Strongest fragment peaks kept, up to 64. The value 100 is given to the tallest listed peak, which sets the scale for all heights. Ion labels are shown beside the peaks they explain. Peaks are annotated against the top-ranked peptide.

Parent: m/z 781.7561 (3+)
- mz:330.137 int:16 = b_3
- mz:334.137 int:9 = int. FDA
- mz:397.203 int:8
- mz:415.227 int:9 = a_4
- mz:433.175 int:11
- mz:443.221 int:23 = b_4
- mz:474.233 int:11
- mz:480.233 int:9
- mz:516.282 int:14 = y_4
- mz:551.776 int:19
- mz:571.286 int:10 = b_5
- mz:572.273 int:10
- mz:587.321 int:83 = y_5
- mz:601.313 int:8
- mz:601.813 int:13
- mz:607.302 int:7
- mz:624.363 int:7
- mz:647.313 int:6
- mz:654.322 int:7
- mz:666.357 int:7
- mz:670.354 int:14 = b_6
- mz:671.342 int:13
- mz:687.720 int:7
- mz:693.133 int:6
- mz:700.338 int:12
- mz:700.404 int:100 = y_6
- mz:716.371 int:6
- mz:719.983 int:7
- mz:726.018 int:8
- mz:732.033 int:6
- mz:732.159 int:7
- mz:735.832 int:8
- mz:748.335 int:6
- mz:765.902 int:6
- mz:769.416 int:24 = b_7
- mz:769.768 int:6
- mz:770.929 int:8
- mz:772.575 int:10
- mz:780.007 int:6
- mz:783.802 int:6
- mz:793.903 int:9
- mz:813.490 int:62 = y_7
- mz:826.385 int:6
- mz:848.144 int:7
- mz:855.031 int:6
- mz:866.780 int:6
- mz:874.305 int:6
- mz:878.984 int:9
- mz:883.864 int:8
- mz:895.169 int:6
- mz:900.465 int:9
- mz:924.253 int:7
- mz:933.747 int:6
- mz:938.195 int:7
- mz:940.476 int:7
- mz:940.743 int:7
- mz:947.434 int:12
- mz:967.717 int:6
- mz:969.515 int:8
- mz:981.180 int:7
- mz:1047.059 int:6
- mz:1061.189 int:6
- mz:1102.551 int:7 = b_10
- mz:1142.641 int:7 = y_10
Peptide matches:
1. TNNIQVVFDAVTDIIIANNLR (99%)
Mods: none
Theoretical neutral mass: 2342.2594 Da
Precursor error: -5.5 ppm
Share of listed intensity explained: 48%
Backbone bonds with an ion: 11 of 20
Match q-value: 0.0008
Specificity: one end was not made by the enzyme

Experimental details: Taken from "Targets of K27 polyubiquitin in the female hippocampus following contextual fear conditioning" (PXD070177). Material from Rattus norvegicus was analysed. Recorded for this sample: strain: Sprague-Dawley; material: dorsal hippocampus CA1; extract: K27 polyubiquitin immunoprecipitation; sex: female. The protein sample was treated with trypsin for digestion. The instrument in this experiment was Bruker Daltonics timsTOF series.